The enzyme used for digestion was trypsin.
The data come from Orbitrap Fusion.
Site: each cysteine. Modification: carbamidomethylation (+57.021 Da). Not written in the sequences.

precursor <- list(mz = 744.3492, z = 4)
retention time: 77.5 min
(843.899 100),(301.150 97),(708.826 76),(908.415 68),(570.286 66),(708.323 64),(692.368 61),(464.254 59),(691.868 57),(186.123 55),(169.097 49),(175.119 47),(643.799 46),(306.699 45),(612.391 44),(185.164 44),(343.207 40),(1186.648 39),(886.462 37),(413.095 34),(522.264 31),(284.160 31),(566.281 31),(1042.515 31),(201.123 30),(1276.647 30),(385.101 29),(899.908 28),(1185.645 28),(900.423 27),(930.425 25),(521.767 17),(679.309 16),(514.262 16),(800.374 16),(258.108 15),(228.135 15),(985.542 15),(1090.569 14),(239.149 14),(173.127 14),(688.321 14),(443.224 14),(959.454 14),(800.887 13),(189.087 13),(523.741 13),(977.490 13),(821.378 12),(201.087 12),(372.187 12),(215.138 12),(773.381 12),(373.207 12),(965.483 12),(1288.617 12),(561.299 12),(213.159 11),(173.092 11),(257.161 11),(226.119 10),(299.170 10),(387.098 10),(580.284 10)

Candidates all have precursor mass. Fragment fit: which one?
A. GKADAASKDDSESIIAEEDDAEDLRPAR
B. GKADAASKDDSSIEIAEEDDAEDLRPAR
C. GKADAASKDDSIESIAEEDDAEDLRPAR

GKADAASKDDSIESIAEEDDAEDLRPAR, candidate C. Matching the b and y ions to the spectrum gives 20 for A, 20 for B and 22 for C.

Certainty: 0.99
What each peak is: y15^2 (843.899), b7^2 (301.150), y12^2 M+1 (708.826), y16^2 (908.415), y12^2 (708.323), y8^2 (464.254), b2 (186.123), b2-NH3 (169.097), y1 (175.119), y11^2 (643.799), y5^2 (306.699), y5 (612.391), y3 (343.207), y9 (1042.515), internal SI (201.123), y16-NH3^2 (899.908), b18-H2O^2 (900.423), y26^3 (930.425), y9^2 (521.767), b14-H2O^2 (679.309), b6 (514.262), y14^2 (800.374), internal ADA (258.108), b3-H2O (239.149), internal SI-CO (173.127), b14^2 (688.321), b5 (443.224), b11^2 (523.741), internal AE (201.087), b4 (372.187), internal AE-CO (173.092), b3 (257.161), b12^2 (580.284)